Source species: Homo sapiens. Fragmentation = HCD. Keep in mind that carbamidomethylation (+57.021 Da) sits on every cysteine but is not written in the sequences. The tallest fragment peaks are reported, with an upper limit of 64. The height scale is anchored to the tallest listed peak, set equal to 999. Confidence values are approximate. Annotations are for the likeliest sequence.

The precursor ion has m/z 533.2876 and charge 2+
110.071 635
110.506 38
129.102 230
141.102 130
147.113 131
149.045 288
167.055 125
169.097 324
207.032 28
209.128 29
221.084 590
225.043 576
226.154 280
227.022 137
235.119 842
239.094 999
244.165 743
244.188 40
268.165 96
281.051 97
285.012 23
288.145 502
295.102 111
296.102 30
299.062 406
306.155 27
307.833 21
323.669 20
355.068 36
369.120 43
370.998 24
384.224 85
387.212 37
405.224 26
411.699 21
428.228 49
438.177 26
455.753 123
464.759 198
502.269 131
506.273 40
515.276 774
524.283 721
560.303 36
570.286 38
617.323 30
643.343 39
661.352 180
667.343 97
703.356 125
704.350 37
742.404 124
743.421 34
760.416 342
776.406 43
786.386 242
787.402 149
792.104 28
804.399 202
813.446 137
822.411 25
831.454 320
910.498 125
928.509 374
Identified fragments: 147.113 is y_1 +K; 244.165 is y_2 +P; 560.303 is y_6; 661.352 is y_7 +T; 760.416 is y_8 +V; 831.454 is y_9 +A; 928.509 is y_10 +P; 464.759 is y_10++; 235.119 is b_2 +HP; 306.155 is b_3 +A; 405.224 is b_4 +V; 506.273 is b_5 +T; 822.411 is b_9; 129.102 is y_1-H2O; 226.154 is y_2-H2O; 384.224 is y_4-H2O; 643.343 is y_7-H2O; 742.404 is y_8-H2O; 813.446 is y_9-H2O; 910.498 is y_10-H2O; 455.753 is y_10-H2O++; 288.145 is b_3-H2O; 387.212 is b_4-H2O; 323.669 is b_7-H2O++; 703.356 is b_8-H2O; 804.399 is b_9-H2O; 524.283 is parent-H2O++; 141.102 is int. PA-CO; 169.097 is int. PA; 268.165 is int. PAV; 110.071 is immonium H
Best candidate: HPAVTSAGTPK - 0.99
Molecular formula: C46H76N14O15 | Mass error: -0.8 ppm | Bond coverage: 7 of 10 | Species: Homo sapiens | Precursor neutral mass: 1064.561 Da | Order not shown by the fragments: S6-T9